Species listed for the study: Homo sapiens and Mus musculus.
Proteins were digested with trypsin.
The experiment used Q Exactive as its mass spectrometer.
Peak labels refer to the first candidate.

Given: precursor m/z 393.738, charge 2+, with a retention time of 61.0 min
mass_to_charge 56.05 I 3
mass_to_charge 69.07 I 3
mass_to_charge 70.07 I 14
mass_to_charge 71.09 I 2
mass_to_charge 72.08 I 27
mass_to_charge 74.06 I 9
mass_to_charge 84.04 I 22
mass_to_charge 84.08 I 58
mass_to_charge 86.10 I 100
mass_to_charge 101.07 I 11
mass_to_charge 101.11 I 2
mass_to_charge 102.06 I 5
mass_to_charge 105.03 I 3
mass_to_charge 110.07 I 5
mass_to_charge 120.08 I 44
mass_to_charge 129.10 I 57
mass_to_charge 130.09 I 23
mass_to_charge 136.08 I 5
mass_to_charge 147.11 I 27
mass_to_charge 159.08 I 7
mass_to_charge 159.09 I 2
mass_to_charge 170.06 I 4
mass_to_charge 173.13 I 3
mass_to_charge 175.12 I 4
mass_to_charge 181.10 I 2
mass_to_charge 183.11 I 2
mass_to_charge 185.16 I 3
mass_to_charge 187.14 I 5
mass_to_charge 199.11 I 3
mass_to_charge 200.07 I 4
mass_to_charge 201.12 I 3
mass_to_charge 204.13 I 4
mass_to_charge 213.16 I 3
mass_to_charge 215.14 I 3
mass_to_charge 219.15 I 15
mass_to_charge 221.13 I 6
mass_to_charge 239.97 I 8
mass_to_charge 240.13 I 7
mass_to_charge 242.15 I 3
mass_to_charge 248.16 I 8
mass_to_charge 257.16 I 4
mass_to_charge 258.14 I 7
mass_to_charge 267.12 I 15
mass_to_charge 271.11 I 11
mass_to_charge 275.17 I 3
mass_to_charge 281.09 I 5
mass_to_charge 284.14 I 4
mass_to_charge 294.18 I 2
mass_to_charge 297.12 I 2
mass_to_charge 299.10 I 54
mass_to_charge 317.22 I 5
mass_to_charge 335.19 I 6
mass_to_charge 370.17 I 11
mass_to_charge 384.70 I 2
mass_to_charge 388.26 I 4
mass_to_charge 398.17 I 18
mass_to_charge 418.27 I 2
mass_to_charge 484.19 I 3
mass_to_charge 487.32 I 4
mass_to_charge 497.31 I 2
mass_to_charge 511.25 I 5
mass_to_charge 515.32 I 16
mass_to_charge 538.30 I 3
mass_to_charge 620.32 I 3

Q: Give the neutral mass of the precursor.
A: Mass (neutral) 785.461 Da, computed as (m/z − 1.00728) × 2.

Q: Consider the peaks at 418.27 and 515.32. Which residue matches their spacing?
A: The spacing of 97.05 matches proline (P), whose residue mass is 97.05.

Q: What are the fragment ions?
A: 147.11 -> y1, 204.13 -> y2, 317.22 -> y3, 418.27 -> y4, 515.32 -> y5, 159.08 -> b2, 129.10 -> y1-H2O, 130.09 -> y1-NH3, 201.12 -> y4-NH3++, 497.31 -> y5-H2O, 74.06 -> a1, 70.07 -> imm. P, 84.08 -> imm. K-NH3, 86.10 -> imm. L/I, 101.11 -> imm. K

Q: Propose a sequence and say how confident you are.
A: TGIPTLGK
Est. probability: 0.99

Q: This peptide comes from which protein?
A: Bifunctional methylenetetrahydrofolate dehydrogenase/cyclohydrolase, mitochondrial (MTHFD2, P13995, Homo sapiens), residues 187 to 194 (not unique: other genes encoding it, 1).

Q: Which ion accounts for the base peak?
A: The ion observed at m/z 86.10 is imm. L/I. It represents the immonium ion of leucine or isoleucine.

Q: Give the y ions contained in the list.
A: y1, y2, y3, y4 and y5.